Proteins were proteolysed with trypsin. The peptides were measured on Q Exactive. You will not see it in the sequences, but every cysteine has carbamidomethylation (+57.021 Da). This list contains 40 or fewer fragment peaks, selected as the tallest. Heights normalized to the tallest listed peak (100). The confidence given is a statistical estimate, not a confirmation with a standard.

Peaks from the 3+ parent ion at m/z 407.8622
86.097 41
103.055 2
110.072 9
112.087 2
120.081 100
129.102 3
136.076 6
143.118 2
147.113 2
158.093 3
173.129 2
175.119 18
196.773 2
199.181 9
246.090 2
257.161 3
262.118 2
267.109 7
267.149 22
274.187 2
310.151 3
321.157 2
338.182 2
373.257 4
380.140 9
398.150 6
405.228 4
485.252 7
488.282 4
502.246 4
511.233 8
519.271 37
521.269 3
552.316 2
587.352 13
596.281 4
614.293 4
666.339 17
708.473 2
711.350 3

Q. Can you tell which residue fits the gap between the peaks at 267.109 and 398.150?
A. gap=131.041; residue=methionine (M); residue mass=131.040

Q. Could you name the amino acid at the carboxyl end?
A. R (arginine).

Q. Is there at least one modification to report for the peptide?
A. No modification to report.

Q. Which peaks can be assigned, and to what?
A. 175.119 (y1), 338.182 (y2), 485.252 (y3), 614.293 (y4), 711.350 (y5), 267.109 (b2), 398.150 (b3), 511.233 (b4), 158.093 (y1-NH3), 321.157 (y2-NH3), 596.281 (y4-H2O), 380.140 (b3-H2O), 86.097 (immonium L/I), 110.072 (immonium H), 112.087 (immonium R-NH3), 120.081 (immonium F), 136.076 (immonium Y)

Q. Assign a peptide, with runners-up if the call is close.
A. HEMLPEFYR [high]

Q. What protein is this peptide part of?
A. TATA-binding protein interacting (TIP20) domain-containing protein (cand1, A0A8C4HJM0), residues 419 to 427.